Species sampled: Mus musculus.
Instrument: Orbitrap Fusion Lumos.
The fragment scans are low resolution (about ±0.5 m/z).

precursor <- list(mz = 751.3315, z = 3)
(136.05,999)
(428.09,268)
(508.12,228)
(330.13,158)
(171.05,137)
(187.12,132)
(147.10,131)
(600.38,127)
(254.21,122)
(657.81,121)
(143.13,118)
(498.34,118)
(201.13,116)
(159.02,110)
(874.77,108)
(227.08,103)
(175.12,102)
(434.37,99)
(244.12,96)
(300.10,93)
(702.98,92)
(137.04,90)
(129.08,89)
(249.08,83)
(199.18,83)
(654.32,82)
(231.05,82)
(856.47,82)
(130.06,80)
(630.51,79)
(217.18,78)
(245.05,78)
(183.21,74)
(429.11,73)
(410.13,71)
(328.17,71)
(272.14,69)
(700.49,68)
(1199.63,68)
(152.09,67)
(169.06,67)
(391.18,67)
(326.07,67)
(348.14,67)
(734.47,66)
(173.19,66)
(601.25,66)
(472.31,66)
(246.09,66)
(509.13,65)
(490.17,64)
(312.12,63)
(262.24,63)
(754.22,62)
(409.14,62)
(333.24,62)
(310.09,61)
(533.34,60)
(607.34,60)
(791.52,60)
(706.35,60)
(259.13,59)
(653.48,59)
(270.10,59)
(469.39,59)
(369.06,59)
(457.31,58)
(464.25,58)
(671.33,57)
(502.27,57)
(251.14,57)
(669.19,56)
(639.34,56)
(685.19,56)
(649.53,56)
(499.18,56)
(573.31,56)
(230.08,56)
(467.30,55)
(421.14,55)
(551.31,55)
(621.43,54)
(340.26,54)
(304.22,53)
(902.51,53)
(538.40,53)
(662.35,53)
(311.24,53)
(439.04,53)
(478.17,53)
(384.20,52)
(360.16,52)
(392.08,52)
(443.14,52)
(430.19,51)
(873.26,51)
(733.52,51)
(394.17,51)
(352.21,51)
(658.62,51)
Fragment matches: 147.10 [y1 +K], 333.24 [y3 +SV], 434.37 [y4 +T], 533.34 [y5 +V], 662.35 [y6 +E], 791.52 [y7 +E], 171.05 [b2 +VA], 300.10 [b3 +E], 129.08 [y1-H2O], 1199.63 [y11-H3PO4], 600.38 [y11-H3PO4++], 657.81 [b11-H2O++], 143.13 [a2], 272.14 [a3]
Interpretation: VAEFNNVT[Phospho]PLS[Phospho]EEEVTSVK
Confidence: 99%
Modifications: phosphorylation on T8 and phosphorylation on S11
Molecular formula: C91H148N22O40P2
Calculated mass: 2250.9698 Da
Intensity explained: 15%
Cleavages seen: 8 of 18
Taxon: Mus musculus
Neutral mass: 2250.973 Da
Residues whose order the peaks leave open: V1-A2, F4-E12, S17-V18